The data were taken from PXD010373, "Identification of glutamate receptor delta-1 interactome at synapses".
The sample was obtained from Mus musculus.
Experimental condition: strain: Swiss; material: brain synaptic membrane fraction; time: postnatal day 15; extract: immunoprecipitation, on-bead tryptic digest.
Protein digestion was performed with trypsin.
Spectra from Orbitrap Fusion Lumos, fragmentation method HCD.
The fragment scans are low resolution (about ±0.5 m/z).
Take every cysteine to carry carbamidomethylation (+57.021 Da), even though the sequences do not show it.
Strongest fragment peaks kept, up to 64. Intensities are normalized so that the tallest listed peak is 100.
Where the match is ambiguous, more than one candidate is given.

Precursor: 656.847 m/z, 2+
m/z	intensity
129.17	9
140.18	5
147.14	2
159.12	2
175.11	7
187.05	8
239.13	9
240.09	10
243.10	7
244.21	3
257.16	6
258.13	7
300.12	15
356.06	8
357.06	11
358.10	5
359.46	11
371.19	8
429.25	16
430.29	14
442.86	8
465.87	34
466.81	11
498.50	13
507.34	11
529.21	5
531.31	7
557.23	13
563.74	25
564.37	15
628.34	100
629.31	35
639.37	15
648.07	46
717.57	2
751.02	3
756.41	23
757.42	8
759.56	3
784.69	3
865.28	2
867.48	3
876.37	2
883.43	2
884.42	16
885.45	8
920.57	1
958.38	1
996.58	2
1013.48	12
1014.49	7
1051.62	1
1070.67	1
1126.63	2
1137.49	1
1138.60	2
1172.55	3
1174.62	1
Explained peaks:
m/z 159.12: a2
m/z 175.11: y1
m/z 187.05: b2
m/z 300.12: b3
m/z 429.25: b4
m/z 442.86: y8++
m/z 507.34: y9++
m/z 529.21: a5
m/z 531.31: y5
m/z 557.23: b5
m/z 563.74: y10++
m/z 628.34: y6
m/z 629.31: y6 iso1
m/z 648.07: prec-H2O++
m/z 756.41: y7
m/z 757.42: y7 iso1
m/z 867.48: y8-NH3
m/z 883.43: b8
m/z 884.42: y8
m/z 885.45: y8 iso1
m/z 1013.48: y9
m/z 1014.49: y9 iso1
m/z 1126.63: y10
m/z 1138.60: b11
Proposed sequence: GEIEQKPTPASR [near certain]
PTMs: none | Share of listed intensity explained: 62% | Organism: Mus musculus | Observed mass: 1311.679 Da